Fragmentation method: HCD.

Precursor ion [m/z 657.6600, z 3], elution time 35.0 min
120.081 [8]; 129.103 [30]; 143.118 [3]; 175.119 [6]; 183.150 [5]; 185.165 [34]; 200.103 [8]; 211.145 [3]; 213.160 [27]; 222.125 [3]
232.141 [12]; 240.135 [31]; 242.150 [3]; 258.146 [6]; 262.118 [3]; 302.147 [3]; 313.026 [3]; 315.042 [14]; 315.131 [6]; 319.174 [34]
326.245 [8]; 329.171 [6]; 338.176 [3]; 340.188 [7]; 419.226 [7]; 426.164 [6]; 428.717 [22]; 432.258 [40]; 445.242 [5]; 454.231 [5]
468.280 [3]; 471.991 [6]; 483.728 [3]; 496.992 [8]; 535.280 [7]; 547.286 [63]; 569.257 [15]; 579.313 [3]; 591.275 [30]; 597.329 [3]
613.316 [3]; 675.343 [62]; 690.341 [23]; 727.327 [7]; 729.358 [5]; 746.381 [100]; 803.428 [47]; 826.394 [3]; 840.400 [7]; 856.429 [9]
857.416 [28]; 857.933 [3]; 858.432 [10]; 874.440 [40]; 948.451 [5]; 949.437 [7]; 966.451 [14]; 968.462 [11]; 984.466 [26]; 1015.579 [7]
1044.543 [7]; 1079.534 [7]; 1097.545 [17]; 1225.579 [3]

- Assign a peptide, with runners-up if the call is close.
  EKPLENDTGLQAQDISGR [90%]

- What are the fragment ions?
  y1+ 175.119
y2+ 232.141
y3+ 319.174
y4+ 432.258
y5+ 547.286
y6+ 675.343
y6++ 338.176
y7+ 746.381
y8+ 874.440
y10+ 1044.543
b2+ 258.146
b4+ 468.280
b5+ 597.329
b7+ 826.394
b9+ 984.466
b10+ 1097.545
y3-NH3+ 302.147
y6-H2O++ 329.171
y7-NH3+ 729.358
y8-H2O+ 856.429
y8-H2O++ 428.717
b2-H2O+ 240.135
b5-H2O+ 579.313
b9-H2O+ 966.451
b9-H2O++ 483.728
b10-H2O+ 1079.534
internal PL-CO 183.150
internal QA 200.103
internal PL 211.145
internal LQ 242.150
internal AQD 315.131
internal PLE 340.188
internal PLEN 454.231
internal PLEND 569.257

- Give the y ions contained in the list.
  y1, y2, y3, y4, y5, y6, y7, y8 and y10.

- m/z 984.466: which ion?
  The peak at m/z 984.466 is the ion b9+, which here means the first 9 residues (EKPLENDTG), charge 1+.